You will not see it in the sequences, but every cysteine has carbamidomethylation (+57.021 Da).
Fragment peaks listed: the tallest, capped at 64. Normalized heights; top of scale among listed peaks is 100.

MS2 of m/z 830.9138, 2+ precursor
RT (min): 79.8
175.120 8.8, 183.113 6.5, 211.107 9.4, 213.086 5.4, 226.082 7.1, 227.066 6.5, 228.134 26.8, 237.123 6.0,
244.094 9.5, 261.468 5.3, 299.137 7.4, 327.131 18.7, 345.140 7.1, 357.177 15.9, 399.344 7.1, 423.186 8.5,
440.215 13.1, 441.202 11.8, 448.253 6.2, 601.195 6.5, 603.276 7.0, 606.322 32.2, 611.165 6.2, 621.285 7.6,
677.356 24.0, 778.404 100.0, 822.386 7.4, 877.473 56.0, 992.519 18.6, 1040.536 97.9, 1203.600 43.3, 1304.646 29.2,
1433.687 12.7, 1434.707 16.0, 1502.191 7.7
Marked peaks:
m/z 175.120: y1+
m/z 448.253: y4+
m/z 606.322: y6+
m/z 677.356: y7+
m/z 778.404: y8+
m/z 877.473: y9+
m/z 1040.536: y10+
m/z 1203.600: y11+
m/z 1304.646: y12+
m/z 1433.687: y13+
m/z 228.134: b2+
m/z 357.177: b3+
m/z 621.285: b5+
m/z 211.107: b2-NH3+
m/z 440.215: b4-H2O+
m/z 441.202: b4-NH3+
m/z 603.276: b5-H2O+
m/z 226.082: int(NE-H2O)
m/z 244.094: int(NE)
m/z 327.131: int(NET-H2O)
m/z 345.140: int(NET)
Possible identities: {"LNETYYVTAGTATTR": "almost certain, 99%"}
Molecular formula: C72H113N19O26
Explained intensity: 83%
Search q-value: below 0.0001
Protein match: Calcineurin-like phosphoesterase domain-containing protein (aq_684, O66909)
Position in protein: 188-202
Taxon: Aquifex aeolicus
Measured neutral mass: 1659.813 Da
Residues the ladder does not order: L1-N2, G10-T11, A12-T14

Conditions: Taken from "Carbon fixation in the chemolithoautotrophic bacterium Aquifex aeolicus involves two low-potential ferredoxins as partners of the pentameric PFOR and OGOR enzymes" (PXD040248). Sample: Aquifex aeolicus. Experimental condition: strain: VF5; material: cells; medium: SME mineral medium with thiosulfate under H2/CO2; time: late exponential phase; extract: total protein extract (5% SDS), S-Trap digestion. Digestion was done with trypsin. Acquisition: HCD on Q Exactive.